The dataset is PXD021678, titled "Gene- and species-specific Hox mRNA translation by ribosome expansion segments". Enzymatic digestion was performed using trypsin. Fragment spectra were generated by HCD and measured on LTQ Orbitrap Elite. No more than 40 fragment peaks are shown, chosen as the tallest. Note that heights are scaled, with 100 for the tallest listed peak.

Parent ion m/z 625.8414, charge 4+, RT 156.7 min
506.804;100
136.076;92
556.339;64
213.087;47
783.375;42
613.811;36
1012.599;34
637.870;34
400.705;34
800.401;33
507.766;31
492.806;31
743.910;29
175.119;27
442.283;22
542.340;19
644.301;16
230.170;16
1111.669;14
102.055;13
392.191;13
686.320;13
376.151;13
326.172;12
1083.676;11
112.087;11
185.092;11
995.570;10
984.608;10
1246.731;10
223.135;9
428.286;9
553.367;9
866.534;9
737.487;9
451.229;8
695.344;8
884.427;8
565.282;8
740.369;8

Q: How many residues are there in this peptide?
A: 19 residues long.

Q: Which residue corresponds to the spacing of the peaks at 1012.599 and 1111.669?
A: gap=99.070; residue=valine (V); residue mass=99.068

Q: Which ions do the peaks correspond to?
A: 175.12 (y1 +R), 223.14 (y3^2 +NR), 800.40 (y6 +PEE), 400.71 (y6^2), 451.23 (y7^2 +T), 507.77 (y8^2 +L), 565.28 (y9^2 +D), 613.81 (y10^2 +P), 695.34 (y11^2 +Y), 442.28 (b6^2), 1012.60 (b7 +E), 506.80 (b7^2), 1111.67 (b8 +V), 556.34 (b8^2), 637.87 (b9^2 +Y), 743.91 (b11^2 +PD), 686.32 (y5-17), 783.38 (y6-17), 392.19 (y6-17^2), 884.43 (y7-17), 553.37 (b3-17), 737.49 (b5-17), 866.53 (b6-17), 995.57 (b7-17), 984.61 (a7), 1083.68 (a8), 185.09 (internal PD-28), 213.09 (internal PD), 326.17 (internal PDL), 376.15 (internal YPD), 102.06 (Imm-E), 112.09 (Imm-R-17), 136.08 (Imm-Y), 230.17 (intact tag)

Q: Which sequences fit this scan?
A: (tmt)-LRAALEEVYPDLTPEENRR [99%]

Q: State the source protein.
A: 5'-3' exoribonuclease 2 (Xrn2, Q9DBR1), residues 658 to 676.

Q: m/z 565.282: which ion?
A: The identity of the m/z 565.282 peak is y9^2: the last 9 residues (DLTPEENRR), charge 2+.

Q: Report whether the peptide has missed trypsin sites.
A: No cut occurred after R2 and R18, so the count is 2.

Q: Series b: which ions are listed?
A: b6, b7, b8, b9 and b11.